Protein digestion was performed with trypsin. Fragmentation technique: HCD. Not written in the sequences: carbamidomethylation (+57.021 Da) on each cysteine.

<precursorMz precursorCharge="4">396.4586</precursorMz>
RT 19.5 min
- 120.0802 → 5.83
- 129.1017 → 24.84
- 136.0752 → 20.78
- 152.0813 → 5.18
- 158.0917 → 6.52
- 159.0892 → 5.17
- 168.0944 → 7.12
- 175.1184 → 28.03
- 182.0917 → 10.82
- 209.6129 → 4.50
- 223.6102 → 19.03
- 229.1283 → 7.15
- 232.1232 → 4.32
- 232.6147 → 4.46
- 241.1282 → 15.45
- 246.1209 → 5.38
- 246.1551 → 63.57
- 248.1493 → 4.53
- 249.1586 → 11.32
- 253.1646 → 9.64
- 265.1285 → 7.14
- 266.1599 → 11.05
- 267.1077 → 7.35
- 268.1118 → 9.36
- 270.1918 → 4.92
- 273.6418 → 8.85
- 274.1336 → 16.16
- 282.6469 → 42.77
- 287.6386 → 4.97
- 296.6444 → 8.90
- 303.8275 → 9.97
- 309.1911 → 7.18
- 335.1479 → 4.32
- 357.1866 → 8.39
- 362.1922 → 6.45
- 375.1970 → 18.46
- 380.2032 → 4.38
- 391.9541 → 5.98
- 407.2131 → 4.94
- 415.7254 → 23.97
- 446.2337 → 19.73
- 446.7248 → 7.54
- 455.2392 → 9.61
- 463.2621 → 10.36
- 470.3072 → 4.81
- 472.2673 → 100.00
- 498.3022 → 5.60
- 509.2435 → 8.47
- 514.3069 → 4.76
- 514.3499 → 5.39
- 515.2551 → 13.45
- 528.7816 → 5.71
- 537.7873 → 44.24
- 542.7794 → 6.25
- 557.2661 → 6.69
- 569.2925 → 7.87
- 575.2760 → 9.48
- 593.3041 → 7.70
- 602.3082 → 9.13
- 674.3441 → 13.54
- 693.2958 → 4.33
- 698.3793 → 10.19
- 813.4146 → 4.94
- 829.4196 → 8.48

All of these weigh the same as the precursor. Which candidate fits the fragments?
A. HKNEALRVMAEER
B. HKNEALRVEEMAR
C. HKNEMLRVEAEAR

C

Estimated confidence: very strong
Marked peaks: 158.0917 y1-17, 175.1184 y1, 182.0917 b3-17^2, 229.1283 y2-17, 246.1209 b4-18^2, 246.1551 y2, 248.1493 b2-18, 266.1599 b2, 270.1918 internal LR, 303.8275 b7^3, 357.1866 y3-18, 362.1922 b3-18, 375.1970 y3, 380.2032 b3, 391.9541 p-18^4, 407.2131 y7-17^2, 415.7254 y7^2, 446.2337 y4, 446.7248 b7-17^2, 455.2392 b7^2, 463.2621 y8-18^2, 472.2673 y8^2, 498.3022 internal LRVE, 509.2435 b4, 528.7816 y9-18^2, 537.7873 y9^2, 557.2661 y5-18, 569.2925 b9^2, 575.2760 y5, 593.3041 y10-18^2, 602.3082 y10^2, 674.3441 y6, 813.4146 y7-17